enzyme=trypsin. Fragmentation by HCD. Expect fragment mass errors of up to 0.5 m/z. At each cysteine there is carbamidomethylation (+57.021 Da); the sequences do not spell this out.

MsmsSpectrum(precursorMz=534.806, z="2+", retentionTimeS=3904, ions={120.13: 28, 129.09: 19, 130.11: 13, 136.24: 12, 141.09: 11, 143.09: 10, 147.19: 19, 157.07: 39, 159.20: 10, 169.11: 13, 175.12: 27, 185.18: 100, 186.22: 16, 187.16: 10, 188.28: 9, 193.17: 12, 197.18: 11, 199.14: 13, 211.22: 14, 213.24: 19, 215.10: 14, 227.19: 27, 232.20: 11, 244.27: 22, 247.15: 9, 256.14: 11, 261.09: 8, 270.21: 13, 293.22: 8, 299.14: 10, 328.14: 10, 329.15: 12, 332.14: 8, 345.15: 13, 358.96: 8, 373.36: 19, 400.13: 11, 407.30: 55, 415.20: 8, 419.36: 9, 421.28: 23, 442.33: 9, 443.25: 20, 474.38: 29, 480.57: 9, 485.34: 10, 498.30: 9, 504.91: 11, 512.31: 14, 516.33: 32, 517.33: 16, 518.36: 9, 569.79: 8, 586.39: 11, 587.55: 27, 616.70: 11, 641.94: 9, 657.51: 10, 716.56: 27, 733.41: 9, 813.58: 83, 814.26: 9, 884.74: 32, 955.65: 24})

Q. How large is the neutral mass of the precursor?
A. 1067.597 Da, calculated as (m/z − 1.00728) × 2.

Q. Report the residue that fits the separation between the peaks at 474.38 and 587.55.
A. They sit 113.17 apart, and that matches leucine or isoleucine (L/I) (residue mass 113.08).

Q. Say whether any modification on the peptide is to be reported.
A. None.

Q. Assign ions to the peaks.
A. 175.12: y1, 232.20: y2, 345.15: y3, 474.38: y4, 587.55: y5, 716.56: y6, 358.96: y6++, 813.58: y7, 407.30: y7++, 884.74: y8, 955.65: y9, 185.18: b2, 256.14: b3, 157.07: a2 or y1-H2O

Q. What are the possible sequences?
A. LAAPELELGR
Posterior probability: 0.99

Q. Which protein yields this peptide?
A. Hydrolase family protein (DR_1705, Q9RTQ1), residues 44 to 53.

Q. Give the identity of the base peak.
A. Identity of m/z 185.18: b2 - the first 2 residues (LA), charge 1+.

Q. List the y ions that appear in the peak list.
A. y1, y2, y3, y4, y5, y6, y7, y8 and y9.